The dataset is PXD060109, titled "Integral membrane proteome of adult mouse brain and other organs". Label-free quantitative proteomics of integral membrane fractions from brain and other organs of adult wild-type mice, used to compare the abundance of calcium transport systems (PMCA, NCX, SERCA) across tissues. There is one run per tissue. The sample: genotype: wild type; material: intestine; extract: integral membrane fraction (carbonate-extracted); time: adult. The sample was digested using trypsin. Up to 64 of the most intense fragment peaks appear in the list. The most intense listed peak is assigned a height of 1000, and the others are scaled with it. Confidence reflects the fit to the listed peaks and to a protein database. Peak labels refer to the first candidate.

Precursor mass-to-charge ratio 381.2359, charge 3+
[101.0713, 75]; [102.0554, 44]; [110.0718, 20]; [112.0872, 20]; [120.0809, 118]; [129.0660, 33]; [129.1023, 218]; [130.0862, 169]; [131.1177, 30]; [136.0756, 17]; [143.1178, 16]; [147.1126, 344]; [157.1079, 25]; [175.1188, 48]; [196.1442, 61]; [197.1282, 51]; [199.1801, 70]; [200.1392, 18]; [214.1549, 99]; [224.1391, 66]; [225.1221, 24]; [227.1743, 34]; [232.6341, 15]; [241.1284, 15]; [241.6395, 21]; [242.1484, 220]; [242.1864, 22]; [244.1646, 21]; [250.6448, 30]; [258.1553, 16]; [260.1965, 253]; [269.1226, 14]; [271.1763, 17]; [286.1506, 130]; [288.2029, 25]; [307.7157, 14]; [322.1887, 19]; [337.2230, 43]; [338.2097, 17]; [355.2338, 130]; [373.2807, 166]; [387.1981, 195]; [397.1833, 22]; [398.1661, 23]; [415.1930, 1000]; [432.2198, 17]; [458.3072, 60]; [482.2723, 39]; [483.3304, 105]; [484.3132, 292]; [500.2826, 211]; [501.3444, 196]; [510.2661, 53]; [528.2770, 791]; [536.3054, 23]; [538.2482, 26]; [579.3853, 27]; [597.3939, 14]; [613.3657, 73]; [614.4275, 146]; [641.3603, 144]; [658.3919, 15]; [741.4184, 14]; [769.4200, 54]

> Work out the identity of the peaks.
101.0713 immonium Q
102.0554 immonium E
112.0872 immonium R-NH3
129.1023 y1-H2O
130.0862 y1-NH3
147.1126 y1
199.1801 int. IL-CO
214.1549 int. LQ-CO
227.1743 int. IL
242.1484 int. LQ
242.1864 y2-H2O
258.1553 a2
260.1965 y2
269.1226 b2-NH3
286.1506 b2
307.7157 y5++
355.2338 int. ILQ
373.2807 y3
387.1981 a3
397.1833 b3-H2O
398.1661 b3-NH3
415.1930 b3
483.3304 y4-H2O
484.3132 y4-NH3
500.2826 a4
501.3444 y4
510.2661 b4-H2O
528.2770 b4
597.3939 y5-NH3
613.3657 a5
614.4275 y5
641.3603 b5
769.4200 b6

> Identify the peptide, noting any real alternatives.
REEILQILK, 0.99

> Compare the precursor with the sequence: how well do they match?
Calculated m/z: 381.2362; error: -0.7 ppm.

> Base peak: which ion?
m/z 415.1930 is assigned as b3, that is, the first 3 residues (REE), charge 1+.

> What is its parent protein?
Microsomal triglyceride transfer protein large subunit (Mttp, O08601), residues 341 to 349.